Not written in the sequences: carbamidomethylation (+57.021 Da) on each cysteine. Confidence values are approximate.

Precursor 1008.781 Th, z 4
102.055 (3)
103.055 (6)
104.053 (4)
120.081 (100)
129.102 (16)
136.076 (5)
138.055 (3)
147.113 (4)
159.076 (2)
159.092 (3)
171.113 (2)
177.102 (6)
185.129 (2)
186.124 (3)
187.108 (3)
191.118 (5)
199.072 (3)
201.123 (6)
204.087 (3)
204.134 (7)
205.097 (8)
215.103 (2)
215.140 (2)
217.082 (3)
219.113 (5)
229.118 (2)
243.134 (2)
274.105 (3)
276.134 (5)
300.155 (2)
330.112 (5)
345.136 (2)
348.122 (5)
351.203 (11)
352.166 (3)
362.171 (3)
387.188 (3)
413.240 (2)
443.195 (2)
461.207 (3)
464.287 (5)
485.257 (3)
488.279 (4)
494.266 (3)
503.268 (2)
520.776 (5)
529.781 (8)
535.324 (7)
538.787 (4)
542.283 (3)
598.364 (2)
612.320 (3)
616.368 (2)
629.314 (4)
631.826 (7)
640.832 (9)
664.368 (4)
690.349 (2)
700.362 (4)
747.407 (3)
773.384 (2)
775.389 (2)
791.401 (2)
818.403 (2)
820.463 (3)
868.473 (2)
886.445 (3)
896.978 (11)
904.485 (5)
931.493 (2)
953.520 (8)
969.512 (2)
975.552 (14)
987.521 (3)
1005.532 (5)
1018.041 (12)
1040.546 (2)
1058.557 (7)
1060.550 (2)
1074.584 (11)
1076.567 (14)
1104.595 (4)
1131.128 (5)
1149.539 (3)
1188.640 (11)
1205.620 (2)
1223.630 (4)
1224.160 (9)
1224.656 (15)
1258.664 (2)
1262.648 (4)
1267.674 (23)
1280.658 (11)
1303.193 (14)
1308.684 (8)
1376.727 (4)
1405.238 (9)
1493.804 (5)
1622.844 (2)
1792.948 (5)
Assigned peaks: 147.113 (y1); 204.134 (y2); 351.203 (y3); 464.287 (y4); 535.324 (y5); 664.368 (y6); 975.552 (y9); 488.279 (y9 2+); 1104.595 (y10); 1308.684 (y12); 1493.804 (y14); 747.407 (y14 2+); 1622.844 (y15); 868.473 (y16 2+); 1792.948 (y17); 896.978 (y17 2+); 953.520 (y18 2+); 1018.041 (y19 2+); 1074.584 (y20 2+); 1131.128 (y21 2+); 1188.640 (y22 2+); 1224.160 (y23 2+); 1267.674 (y24 2+); 1303.193 (y25 2+); 1376.727 (y26 2+); 1405.238 (y27 2+); 217.082 (b2); 348.122 (b3); 461.207 (b4); 690.349 (b6); 791.401 (b7); 904.485 (b8); 1005.532 (b9); 503.268 (b9 2+); 1076.567 (b10); 538.787 (b10 2+); 1223.630 (b11); 612.320 (b11 2+); 1280.658 (b12); 640.832 (b12 2+); 129.102 (y1-H2O); 186.124 (y2-H2O); 187.108 (y2-NH3); 1258.664 (y24-H2O 2+); 199.072 (b2-H2O); 330.112 (b3-H2O); 443.195 (b4-H2O); 773.384 (b7-H2O); 987.521 (b9-H2O); 494.266 (b9-H2O 2+); 1058.557 (b10-H2O); 529.781 (b10-H2O 2+); 1262.648 (b12-H2O); 631.826 (b12-H2O 2+); 102.055 (a1); 159.076 (int(AS)); 171.113 (int(IG)); 177.102 (int(FG-CO)); 185.129 (int(AL)); 191.118 (int(AF-CO)); 201.123 (int(DL-CO)); 205.097 (int(FG)); 215.140 (int(TL)); 219.113 (int(AF)); 229.118 (int(DL)); 243.134 (int(IE)); 274.105 (int(SAD)); 276.134 (int(AFG)); 300.155 (int(ADL)); 352.166 (int(FGF)); 387.188 (int(SADL)); 413.240 (int(ADLI)); 104.053 (M immonium); 120.081 (F immonium); 1224.656 (y23 2+ isotope)
Likeliest peptide: ESMLKTTLTAFGFASADLIEIGLEGKGFEPTLEALFGK
Estimated confidence: confident
PTMs: none
Calculated mass: 4031.0853 Da
Matched intensity: 88%
Backbone bonds with an ion: 31 of 37
Residues whose order the peaks leave open: E1-S2, K5-T6, G25-K26, G27-F28, P30-L32

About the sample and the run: The analysed material came from Homo sapiens. Proteolytic enzyme: trypsin. The experiment used HCD for fragmentation.